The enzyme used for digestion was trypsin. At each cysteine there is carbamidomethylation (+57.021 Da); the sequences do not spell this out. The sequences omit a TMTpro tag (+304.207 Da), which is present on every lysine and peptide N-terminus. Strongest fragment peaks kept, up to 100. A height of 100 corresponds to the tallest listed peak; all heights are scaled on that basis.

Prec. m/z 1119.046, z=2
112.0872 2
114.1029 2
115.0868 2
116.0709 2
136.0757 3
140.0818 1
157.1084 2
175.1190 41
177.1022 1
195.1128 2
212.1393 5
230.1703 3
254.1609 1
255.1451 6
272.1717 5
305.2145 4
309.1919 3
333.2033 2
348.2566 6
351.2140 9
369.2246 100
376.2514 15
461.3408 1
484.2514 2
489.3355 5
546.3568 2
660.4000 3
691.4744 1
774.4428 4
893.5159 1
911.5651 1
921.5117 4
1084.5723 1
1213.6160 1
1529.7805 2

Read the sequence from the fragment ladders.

Since the precursor at m/z 1119.046 has charge 2+, its neutral mass is 2236.077 Da.

y-ion ladder, read starting at the C-terminus, from H2O plus a proton (19.018):
y1 175.1190: +156.1012 = R
y2 272.1717: +97.0527 = P
y3 369.2246: +97.0529 = P
y4 484.2514: +115.0268 = D
Remainder from the last y ion to MH+: 1752.83 = residues not identified by this step

Stepping through the b ions from the N-terminus, beginning from a proton (1.007):
b1 376.2514: +375.2441 = A with the terminal +304.21
b2 489.3355: +113.0841 = L/I
b3 546.3568: +57.0213 = G
b4 660.4000: +114.0432 = N
b5 774.4428: +114.0428 = N
b6 921.5117: +147.0689 = F
b7 1084.5723: +163.0606 = Y
b8 1213.6160: +129.0437 = E

The complement of y 484.2514 lies 540.22 from b 1213.6160: residues not identified by this step

These singly charged ions give only part of the sequence: ALGNNFYE{540.22}DPPR. L = Leu or Ile.

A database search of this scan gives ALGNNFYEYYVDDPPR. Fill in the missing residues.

Gap 540.22 -> YYVD (540.222)
Peptide mass: 2236.076 Da (calculated).

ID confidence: confident
Peak identities:
- 175.12: y1 +R
- 272.17: y2 +P
- 369.22: y3 +P
- 484.25: y4 +D
- 376.25: b1 +A
- 489.34: b2 +L
- 546.36: b3 +G
- 660.40: b4 +N
- 774.44: b5 +N
- 921.51: b6 +F
- 1084.57: b7 +Y
- 1213.62: b8 +E
- 157.11: y1-H2O
- 254.16: y2-H2O
- 255.15: y2-NH3
- 351.21: y3-H2O
- 348.26: a1
- 461.34: a2
- 893.52: a6
- 195.11: int. PP
- 112.09: immonium R-NH3
- 136.08: immonium Y
- 305.21: cleaved tag